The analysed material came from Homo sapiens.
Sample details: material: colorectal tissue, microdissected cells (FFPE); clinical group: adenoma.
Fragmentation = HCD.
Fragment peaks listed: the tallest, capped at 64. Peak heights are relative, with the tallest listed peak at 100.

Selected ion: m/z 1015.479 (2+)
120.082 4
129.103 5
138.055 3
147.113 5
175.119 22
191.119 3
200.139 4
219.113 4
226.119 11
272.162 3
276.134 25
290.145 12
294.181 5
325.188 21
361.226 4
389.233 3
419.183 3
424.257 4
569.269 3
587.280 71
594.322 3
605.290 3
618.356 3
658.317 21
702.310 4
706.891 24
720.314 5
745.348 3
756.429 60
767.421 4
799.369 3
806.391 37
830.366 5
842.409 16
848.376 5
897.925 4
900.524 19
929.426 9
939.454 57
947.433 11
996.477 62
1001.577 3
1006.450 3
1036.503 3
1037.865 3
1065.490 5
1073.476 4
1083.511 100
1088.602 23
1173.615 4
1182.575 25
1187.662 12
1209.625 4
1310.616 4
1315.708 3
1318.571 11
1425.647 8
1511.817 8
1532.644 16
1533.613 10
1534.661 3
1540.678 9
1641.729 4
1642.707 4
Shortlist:
#1 AFGLTDDQVSGPPSAPAEDR | 99%
PTMs: none
Molecular formula: C86H132N24O33
Matched intensity: 61%
Backbone bonds with an ion: 17 of 19
Neutral mass: 2028.943 Da
Order taken from the database: A1-F2, P16-A17
Explained peaks: 120.082 imm. F, 175.119 y1, 191.119 a2, 219.113 b2, 272.162 internal-GLT, 276.134 b3, 290.145 y2, 419.183 y3, 569.269 y5-H2O, 587.280 y5, 605.290 b6, 658.317 y6, 702.310 b7-H2O, 720.314 b7, 745.348 y7, 830.366 b8-H2O, 842.409 y8, 848.376 b8, 897.925 y18-NH3 2+, 929.426 b9-H2O, 939.454 y9, 947.433 b9, 996.477 y10, 1065.490 y11-H2O, 1073.476 b11-H2O, 1083.511 y11, 1182.575 y12, 1310.616 y13, 1425.647 y14, 1540.678 y15, 1641.729 y16